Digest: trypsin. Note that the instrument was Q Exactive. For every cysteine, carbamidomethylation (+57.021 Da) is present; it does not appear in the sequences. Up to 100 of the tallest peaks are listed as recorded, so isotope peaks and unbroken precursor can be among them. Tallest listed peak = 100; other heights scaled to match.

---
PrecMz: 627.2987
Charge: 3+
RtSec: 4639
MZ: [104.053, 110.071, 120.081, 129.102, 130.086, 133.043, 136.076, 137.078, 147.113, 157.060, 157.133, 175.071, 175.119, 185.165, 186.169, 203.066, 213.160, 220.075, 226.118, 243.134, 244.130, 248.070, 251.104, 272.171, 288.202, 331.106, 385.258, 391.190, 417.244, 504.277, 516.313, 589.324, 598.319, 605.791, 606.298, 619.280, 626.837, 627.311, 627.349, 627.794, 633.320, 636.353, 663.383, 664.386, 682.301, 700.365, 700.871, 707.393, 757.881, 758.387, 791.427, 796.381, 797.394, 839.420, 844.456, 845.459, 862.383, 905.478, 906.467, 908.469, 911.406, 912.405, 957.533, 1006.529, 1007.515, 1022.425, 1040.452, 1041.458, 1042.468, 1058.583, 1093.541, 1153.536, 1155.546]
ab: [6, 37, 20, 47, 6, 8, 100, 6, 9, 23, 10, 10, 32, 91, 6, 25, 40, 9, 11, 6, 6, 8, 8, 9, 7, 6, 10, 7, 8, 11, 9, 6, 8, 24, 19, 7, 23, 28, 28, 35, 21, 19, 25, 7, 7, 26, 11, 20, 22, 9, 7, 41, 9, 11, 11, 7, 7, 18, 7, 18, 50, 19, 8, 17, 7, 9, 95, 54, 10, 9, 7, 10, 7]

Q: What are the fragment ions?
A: 175.119 -> y1+ +R; 272.171 -> y2+ +P; 385.258 -> y3+ +L; 636.353 -> y5+ +NH; 707.393 -> y6+ +A; 844.456 -> y7+ +H; 957.533 -> y8+ +L; 1058.583 -> y9+ +T; 598.319 -> y10++ +H; 700.365 -> y12++ +FG; 757.881 -> y13++ +D; 839.420 -> y14++ +Y; 203.066 -> b2+ +SD; 589.324 -> y10-H2O++; 175.071 -> a2+; 110.071 -> Imm-H; 120.081 -> Imm-F; 136.076 -> Imm-Y; 137.078 -> Imm-Y isotope; 700.871 -> y12++ isotope; 758.387 -> y13++ isotope; 845.459 -> y7+ isotope

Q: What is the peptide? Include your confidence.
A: {"SDYDFGHTLHANHLPR": "high"}

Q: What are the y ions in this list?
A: y1, y2, y3, y5, y6, y7, y8, y9, y10, y12, y13 and y14.

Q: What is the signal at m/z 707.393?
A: The ion y6+ gives the peak at m/z 707.393; it corresponds to the last 6 residues (ANHLPR), charge 1+.

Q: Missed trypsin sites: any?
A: No missed sites.